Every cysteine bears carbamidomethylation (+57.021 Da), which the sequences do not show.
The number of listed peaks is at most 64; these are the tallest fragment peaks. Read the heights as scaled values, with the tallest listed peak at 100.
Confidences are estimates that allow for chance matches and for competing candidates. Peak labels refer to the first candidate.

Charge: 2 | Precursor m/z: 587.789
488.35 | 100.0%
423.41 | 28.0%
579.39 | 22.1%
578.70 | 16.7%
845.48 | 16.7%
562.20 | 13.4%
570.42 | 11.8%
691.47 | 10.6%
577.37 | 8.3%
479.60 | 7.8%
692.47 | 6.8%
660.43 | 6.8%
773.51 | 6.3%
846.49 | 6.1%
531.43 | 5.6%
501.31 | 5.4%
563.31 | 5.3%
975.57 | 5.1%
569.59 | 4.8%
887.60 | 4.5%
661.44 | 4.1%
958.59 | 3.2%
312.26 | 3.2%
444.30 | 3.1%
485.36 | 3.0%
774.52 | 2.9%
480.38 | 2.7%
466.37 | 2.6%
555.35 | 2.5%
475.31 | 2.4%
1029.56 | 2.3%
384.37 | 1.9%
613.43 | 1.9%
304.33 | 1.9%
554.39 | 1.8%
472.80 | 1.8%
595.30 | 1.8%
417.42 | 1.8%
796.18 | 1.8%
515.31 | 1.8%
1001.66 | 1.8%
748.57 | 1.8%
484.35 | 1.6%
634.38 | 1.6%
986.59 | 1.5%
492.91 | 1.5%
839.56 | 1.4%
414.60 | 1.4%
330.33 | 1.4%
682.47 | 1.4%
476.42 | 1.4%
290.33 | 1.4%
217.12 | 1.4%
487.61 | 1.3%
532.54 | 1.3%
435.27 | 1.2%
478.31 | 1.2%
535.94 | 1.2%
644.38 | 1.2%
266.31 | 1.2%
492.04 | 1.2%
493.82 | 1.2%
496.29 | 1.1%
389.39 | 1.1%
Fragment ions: 475.31 y4 | 562.20 y5 +S | 845.48 y8 +PSV | 423.41 y8(2+) | 958.59 y9 +L | 312.26 b3-H2O | 578.70 precursor-H2O(2+) | 563.31 y5 13C | 846.49 y8 13C
Best candidate: ESLPSVSNADR
Estimated confidence: secure
PTMs: none
Calculated monoisotopic mass: 1173.5626 Da
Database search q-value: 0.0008
Source protein: Sushi, von Willebrand factor type A, EGF and pentraxin domain-containing protein 1 (CGI_10005933, K1QDJ3)
Location: 145-155
Species: Magallana gigas
Observed mass: 1173.563 Da

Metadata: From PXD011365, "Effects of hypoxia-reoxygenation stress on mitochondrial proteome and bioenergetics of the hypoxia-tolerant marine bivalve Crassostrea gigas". In terms of species, the sample is from Magallana gigas. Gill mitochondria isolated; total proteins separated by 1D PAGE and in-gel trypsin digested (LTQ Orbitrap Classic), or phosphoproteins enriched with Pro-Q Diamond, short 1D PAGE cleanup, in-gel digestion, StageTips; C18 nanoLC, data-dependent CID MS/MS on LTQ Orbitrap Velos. Peptides were produced with trypsin as the protease. Fragment masses are of low resolution, good to about 0.5 m/z.